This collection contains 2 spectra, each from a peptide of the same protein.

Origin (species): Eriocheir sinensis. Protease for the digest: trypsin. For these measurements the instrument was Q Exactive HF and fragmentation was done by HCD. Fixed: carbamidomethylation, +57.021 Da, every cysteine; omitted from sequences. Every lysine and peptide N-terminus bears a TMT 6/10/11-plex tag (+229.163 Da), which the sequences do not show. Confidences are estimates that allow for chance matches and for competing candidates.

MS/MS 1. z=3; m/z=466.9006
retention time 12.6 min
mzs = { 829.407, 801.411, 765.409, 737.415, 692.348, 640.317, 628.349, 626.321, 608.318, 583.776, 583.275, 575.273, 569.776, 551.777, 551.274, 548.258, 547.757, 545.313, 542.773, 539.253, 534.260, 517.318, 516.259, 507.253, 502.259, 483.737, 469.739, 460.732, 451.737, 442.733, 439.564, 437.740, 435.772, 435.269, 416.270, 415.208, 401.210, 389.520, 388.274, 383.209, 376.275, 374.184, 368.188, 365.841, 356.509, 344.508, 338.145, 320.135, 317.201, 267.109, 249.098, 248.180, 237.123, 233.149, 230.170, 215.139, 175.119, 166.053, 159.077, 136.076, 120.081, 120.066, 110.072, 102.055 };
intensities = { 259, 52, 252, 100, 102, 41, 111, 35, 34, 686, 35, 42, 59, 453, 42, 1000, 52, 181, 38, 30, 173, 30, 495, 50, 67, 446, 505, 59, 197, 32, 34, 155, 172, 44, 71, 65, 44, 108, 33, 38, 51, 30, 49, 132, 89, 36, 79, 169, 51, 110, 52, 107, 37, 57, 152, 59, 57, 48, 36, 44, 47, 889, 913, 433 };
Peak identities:
y(1)-18	102.055
imm H	110.072
y(1)	120.066
y(2)-18	215.139
intact tag	230.170
y(2)	233.149
internal HE-18	249.098
internal HE	267.109
b(1)	317.201
internal HEA-18	320.135
internal HEA	338.145
a(2)	388.274
b(5)^2+	415.208
b(2)	416.270
b(6)^2+	483.737
a(3)	517.318
b(7)-18^2+	539.253
b(3)	545.313
b(7)^2+	548.258
b(8)^2+	583.776
b(4)-64	628.349
b(9)^2+	640.317
b(4)	692.348
b(5)-64	765.409
a(5)	801.411
b(5)	829.407
Top candidate: SVEM[Oxidation]HHEALT
Estimated probability: 99%
Competing matches: nothing close

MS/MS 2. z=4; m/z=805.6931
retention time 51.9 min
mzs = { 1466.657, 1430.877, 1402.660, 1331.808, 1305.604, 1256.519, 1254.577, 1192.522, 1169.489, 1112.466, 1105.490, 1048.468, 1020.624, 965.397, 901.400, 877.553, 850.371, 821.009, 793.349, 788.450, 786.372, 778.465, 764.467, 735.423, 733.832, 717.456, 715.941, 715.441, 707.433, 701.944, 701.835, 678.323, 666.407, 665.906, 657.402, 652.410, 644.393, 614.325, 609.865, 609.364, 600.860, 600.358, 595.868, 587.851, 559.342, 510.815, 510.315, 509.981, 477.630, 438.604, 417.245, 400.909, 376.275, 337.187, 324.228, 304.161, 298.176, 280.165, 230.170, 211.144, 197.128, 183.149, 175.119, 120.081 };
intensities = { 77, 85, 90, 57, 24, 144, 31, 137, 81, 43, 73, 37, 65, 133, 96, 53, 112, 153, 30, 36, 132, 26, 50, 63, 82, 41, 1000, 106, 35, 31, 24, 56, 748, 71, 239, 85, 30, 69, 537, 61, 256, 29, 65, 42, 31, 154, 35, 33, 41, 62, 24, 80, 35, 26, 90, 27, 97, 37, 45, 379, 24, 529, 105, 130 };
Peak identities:
imm F	120.081
y(1)	175.119
internal PI-28	183.149
internal VP	197.128
internal PI	211.144
intact tag	230.170
internal PIS-18	280.165
internal PIS	298.176
y(2)	304.161
internal PIL	324.228
y(3)	417.245
b(5)^2+	510.815
b(6)^2+	559.342
b(7)-18^2+	600.860
b(7)^2+	609.865
y(5)-64	614.325
b(8)-18^2+	657.402
b(8)^2+	666.407
y(5)	678.323
y(13)-64^2+	701.835
b(9)-17^2+	707.433
b(9)^2+	715.941
y(13)^2+	733.832
b(10)^2+	764.467
y(7)-64	786.372
y(6)	793.349
b(11)^2+	821.009
y(7)	850.371
b(12)^2+	877.553
y(8)-64	901.400
y(8)	965.397
b(5)	1020.624
y(9)-64	1048.468
y(10)-64	1105.490
y(9)	1112.466
y(10)	1169.489
y(11)-64	1192.522
y(11)	1256.519
y(12)-64	1305.604
b(8)	1331.808
y(13)-64	1402.660
b(9)	1430.877
y(13)	1466.657
Top candidate: KVGYNPTIVPILPISGFN[Deamidated]GDNM[Oxidation]LER
Estimated probability: 99%
Competing matches: nothing close

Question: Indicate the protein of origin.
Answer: Elongation factor 1-alpha (A0A2D1N515).

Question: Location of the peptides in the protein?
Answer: KVGYNPTIVPILPISGFNGDNMLER (180-204), SVEMHHEALT (291-300).

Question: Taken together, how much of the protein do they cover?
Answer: Covered: 35 of 461 residues = 8%.